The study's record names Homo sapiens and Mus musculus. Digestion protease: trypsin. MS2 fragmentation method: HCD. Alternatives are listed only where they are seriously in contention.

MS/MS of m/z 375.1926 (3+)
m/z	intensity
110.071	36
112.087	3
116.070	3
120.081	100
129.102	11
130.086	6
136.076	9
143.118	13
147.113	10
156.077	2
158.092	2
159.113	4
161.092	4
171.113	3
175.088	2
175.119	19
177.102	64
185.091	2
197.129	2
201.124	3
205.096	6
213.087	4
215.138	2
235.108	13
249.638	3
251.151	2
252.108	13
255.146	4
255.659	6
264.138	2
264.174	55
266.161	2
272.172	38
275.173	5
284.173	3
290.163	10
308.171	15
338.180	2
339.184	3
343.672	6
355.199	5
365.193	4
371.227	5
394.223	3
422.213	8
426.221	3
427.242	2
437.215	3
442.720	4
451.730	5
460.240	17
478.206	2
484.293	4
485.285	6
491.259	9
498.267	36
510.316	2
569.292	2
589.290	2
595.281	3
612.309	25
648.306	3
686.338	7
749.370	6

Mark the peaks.
175.119 y1 +R | 272.172 y2 +P | 498.267 y4 +PE | 249.638 y4^2 | 612.309 y5 +N | 749.370 y6 +H | 460.240 y8^2 +GL | 205.096 b2 +GF | 158.092 y1-NH3 | 255.146 y2-NH3 | 595.281 y5-NH3 | 451.730 y8-NH3^2 | 177.102 a2 | 143.118 int(GL-CO) | 171.113 int(GL) | 251.151 int(LH) | 252.108 int(HN) | 308.171 int(GLH) | 365.193 int(LHN) | 422.213 int(GLHN) | 478.206 int(HNPE) | 110.071 immonium H | 112.087 immonium R-NH3 | 120.081 immonium F

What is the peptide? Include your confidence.
GFGLHNPEPR 0.99

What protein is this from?
Inactive dipeptidyl peptidase 10 (Dpp10, Q6NXK7, Mus musculus), residues 79 to 88.

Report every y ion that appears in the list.
y1, y2, y4, y5, y6 and y8.